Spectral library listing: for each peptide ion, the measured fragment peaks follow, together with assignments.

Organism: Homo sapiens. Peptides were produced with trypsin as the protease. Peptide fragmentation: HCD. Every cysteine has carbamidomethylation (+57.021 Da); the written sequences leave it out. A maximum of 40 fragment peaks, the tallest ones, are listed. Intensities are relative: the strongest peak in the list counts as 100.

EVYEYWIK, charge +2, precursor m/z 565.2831
102.06|13 "a(1)"
119.05|3
120.08|15
129.10|15 "y(1)-H2O"
130.09|10 "y(1)-NH3"
136.08|100 "imm(Y)"
138.09|2
147.11|21 "y(1)"
156.10|3
159.09|11 "imm(W)"
183.11|39
201.12|58 "a(2)"
201.14|3
211.11|9 "b(2)-H2O"
228.13|6
229.12|11 "b(2)"
235.14|3
260.20|17 "y(2)"
265.12|10 "internal YE-CO"
272.18|2
288.20|2
293.11|22 "internal YE"
322.16|3 "internal YW-CO"
350.15|9 "internal YW"
374.17|6 "b(3)-H2O"
446.28|14 "y(3)"
451.23|3 "y(6)++"
456.18|11 "internal YEY"
479.19|2 "internal EYW"
503.21|8 "b(4)-H2O"
604.30|3
609.25|3
609.34|34 "y(4)"
642.25|3 "internal YEYW"
720.38|6 "y(5)-H2O"
738.39|28 "y(5)"
758.42|3
789.38|3
894.43|2
901.45|32 "y(6)"
Confidence in the match: confident